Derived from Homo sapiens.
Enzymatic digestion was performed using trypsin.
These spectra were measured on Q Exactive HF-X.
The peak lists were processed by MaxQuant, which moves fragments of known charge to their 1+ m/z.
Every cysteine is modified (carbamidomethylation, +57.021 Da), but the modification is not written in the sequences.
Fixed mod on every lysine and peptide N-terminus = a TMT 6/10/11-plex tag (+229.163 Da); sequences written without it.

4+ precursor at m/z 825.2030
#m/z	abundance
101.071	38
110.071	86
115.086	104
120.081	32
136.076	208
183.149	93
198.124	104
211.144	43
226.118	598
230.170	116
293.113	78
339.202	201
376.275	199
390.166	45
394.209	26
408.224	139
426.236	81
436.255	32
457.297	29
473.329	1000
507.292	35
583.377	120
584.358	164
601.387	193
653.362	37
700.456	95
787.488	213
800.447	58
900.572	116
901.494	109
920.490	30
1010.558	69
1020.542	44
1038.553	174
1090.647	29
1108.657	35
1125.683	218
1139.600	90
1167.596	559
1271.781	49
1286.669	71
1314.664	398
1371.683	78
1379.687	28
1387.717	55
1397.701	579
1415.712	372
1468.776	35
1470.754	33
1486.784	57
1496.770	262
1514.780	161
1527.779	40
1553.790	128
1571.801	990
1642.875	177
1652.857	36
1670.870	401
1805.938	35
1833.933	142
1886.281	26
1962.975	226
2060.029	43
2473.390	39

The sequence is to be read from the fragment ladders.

For precursor m/z 825.2030 and charge 4+: neutral mass 3296.783 Da.

y ladder, read from the C-terminal end, beginning with water plus a proton (19.018):
y1 376.275: +357.257 = K(+229.16)
y2 473.329: +97.054 = P
y3 601.387: +128.058 = Q
y4 700.456: +99.069 = V
y5 787.488: +87.032 = S
y6 900.572: +113.084 = L/I
y8 1125.683: +225.111 = a gap, perhaps P + Q
Last y ion to MH+: 2172.11 = unidentified residues

From a start of one proton (1.007), the b ions read from the N-terminal end:
b? 457.297: +456.290 = a gap, perhaps A + R, or L/I + N, or Q + V, after taking off the terminal +229.16
b? 800.447: +343.150 = unidentified residues
b? 901.494: +101.047 = T
b? 1038.553: +137.059 = H
b? 1167.596: +129.043 = E
b? 1314.664: +147.068 = F
b? 1415.712: +101.048 = T
b? 1514.780: +99.068 = V
b? 1571.801: +57.021 = G
b? 1670.870: +99.069 = V
b? 1833.933: +163.063 = Y
b? 1962.975: +129.042 = E
b? 2060.029: +97.054 = P

Across the two ladders, b 2060.029 to the complement of y 1125.683: 113.09 = L/I

What the steps support is [456.290 Da][343.150 Da]THEFTVGVYEPL[225.111 Da]LSVQPK; they leave the rest open. L is written for L/I.

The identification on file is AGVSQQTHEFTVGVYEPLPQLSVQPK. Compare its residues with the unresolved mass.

- [TMT6plex]-AGV: calculated 456.290, observed 456.290
- SQQ: calculated 343.149, observed 343.150
- PQ: calculated 225.111, observed 225.111
The whole peptide comes to 3296.781 Da, against 3296.783 measured.

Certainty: 0.99
Marked peaks: y1 +K (376.275) | y2 +P (473.329) | y3 +Q (601.387) | y4 +V (700.456) | y5 +S (787.488) | y6 +L (900.572) | y8 +PQ (1125.683) | b3 +AGV (457.297) | b6 +SQQ (800.447) | b7 +T (901.494) | b8 +H (1038.553) | b9 +E (1167.596) | b10 +F (1314.664) | b11 +T (1415.712) | b12 +V (1514.780) | b13 +G (1571.801) | b14 +V (1670.870) | b15 +Y (1833.933) | b16 +E (1962.975) | b17 +P (2060.029) | y3-H2O (583.377) | y3-NH3 (584.358) | y8-NH3 (1108.657) | b8-H2O (1020.542) | b11-H2O (1397.701) | b12-H2O (1496.770) | b13-H2O (1553.790) | b14-H2O (1652.857) | a8 (1010.558) | a9 (1139.600) | a10 (1286.669) | a11 (1387.717) | a12 (1486.784) | a14 (1642.875) | a15 (1805.938) | int PL-CO (183.149) | int PQ-CO (198.124) | int PL (211.144) | int PQ (226.118) | int YE (293.113) | int LPQ (339.202) | int YEP (390.166) | int PQLS (426.236) | int PLPQ (436.255) | int PQLSVQ (653.362) | imm Q (101.071) | imm H (110.071) | imm F (120.081) | imm Y (136.076) | intact tag (230.170)